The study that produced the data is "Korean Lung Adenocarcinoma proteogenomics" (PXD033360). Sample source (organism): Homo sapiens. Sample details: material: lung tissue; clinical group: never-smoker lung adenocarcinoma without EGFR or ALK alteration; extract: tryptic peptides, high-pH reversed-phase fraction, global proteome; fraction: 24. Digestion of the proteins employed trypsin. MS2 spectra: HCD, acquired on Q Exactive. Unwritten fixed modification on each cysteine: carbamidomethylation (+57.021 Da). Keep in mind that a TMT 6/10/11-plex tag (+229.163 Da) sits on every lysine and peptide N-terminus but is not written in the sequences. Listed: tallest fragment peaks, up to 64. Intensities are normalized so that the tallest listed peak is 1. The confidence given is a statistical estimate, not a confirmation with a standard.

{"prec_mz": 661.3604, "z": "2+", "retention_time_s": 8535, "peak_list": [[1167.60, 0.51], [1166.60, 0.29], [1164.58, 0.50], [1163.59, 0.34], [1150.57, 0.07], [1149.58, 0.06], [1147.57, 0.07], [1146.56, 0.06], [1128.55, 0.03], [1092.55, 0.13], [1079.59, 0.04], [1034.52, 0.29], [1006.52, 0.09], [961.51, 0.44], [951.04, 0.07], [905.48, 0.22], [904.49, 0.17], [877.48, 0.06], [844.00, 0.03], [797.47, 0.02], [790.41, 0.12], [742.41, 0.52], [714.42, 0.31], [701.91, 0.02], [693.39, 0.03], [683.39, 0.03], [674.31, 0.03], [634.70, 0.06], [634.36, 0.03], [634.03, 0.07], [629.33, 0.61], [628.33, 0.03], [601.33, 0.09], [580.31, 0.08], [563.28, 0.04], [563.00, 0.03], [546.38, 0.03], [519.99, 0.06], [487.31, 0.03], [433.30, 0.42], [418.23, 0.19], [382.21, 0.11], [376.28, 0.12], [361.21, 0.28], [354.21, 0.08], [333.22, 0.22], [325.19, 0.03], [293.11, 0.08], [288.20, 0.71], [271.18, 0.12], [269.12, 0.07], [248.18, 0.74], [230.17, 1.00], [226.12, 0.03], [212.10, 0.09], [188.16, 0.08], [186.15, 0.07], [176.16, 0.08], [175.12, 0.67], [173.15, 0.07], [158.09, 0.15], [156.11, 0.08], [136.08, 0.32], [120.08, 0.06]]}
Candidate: MGPNIYELR
Probability correct: 0.99
Monoisotopic mass: 1320.7063 Da
Mass error: -0.0 ppm
Explained intensity: 61%
Observed mass: 1320.706 Da
Matched peaks: 230.17 intact tag | 288.20 y2 | 175.12 y1 | 629.33 b4 | 742.41 b5 | 961.51 y8 | 136.08 immonium Y | 714.42 a5 | 1034.52 b7 | 361.21 b1 | 905.48 b6 | 333.22 a1 | 418.23 b2 | 904.49 y7 | 158.09 y1-NH3 | 790.41 y6-NH3 | 271.18 y2-NH3 | 382.21 int. GPNI | 1006.52 a7 | 601.33 a4 | 212.10 int. PN | 580.31 y4 | 293.11 int. YE | 269.12 int. GPN | 877.48 a6 | 563.28 y4-NH3 | 325.19 int. PNI | 693.39 y5